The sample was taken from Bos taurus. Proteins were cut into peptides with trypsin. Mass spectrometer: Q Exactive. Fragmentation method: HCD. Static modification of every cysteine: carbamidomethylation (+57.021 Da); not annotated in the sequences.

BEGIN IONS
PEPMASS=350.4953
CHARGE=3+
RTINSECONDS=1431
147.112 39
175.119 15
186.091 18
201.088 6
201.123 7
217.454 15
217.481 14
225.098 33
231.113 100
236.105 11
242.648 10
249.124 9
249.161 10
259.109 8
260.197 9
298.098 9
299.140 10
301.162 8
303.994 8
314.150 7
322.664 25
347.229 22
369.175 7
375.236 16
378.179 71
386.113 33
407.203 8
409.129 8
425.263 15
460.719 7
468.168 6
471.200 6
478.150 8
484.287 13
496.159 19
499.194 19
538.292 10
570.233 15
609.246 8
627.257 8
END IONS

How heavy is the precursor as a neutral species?
The m/z less the proton mass (1.00728), all multiplied by 3, is 1048.464 Da.

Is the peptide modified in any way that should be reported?
No modification to report.

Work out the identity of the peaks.
147.112  y1+
242.648  y4++
249.124  a2+
259.109  b2-H2O+
260.197  y2+
314.150  y5-NH3++
322.664  y5++
347.229  y3+
378.179  y6-H2O++
460.719  y7++
484.287  y4+

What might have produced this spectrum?
EFECHSLK, very strong, 99%

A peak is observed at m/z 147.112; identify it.
m/z 147.112 is labelled y1+, which refers to the last residue (K), charge 1+.